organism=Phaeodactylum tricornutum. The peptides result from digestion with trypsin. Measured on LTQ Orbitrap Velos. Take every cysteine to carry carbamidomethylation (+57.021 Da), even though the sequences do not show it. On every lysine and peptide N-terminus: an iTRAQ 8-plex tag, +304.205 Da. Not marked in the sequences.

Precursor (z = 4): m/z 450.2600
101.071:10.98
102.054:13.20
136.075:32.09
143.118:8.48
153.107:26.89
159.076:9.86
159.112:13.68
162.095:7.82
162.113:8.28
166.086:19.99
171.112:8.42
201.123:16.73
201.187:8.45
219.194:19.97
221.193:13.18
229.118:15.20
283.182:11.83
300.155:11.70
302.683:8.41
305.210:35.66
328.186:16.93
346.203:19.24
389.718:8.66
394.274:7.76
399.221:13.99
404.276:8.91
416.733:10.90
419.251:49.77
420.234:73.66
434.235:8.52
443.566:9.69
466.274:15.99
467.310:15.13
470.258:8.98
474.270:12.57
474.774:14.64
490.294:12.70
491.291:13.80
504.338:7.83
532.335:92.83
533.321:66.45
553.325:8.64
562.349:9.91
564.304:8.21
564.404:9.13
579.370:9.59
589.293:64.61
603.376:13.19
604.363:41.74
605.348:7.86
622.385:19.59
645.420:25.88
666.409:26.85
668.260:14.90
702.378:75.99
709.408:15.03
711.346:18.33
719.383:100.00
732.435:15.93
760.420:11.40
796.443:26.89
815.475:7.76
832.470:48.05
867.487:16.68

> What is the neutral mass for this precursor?
1797.011 Da, where the mass equals 4 times (m/z − 1.00728).

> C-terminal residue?
Lysine, symbol K.

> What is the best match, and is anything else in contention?
DIADIVASSGNK
Match probability: 99%

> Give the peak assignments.
283.182 -> y2²⁺; 300.155 -> int(IAD); 305.210 -> tag ion; 328.186 -> int(DIV); 346.203 -> y4-H2O²⁺; 389.718 -> y5-H2O²⁺; 399.221 -> int(ADIV); 420.234 -> b1; 474.774 -> y7-H2O²⁺; 533.321 -> b2; 604.363 -> b3; 605.348 -> y3-NH3; 622.385 -> y3; 709.408 -> y4; 719.383 -> b4; 796.443 -> y5; 832.470 -> b5; 867.487 -> y6

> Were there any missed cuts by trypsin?
None were missed.

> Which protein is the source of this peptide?
Prohibitin (PHATRDRAFT_12799, B7G0J8), residues 221 to 232.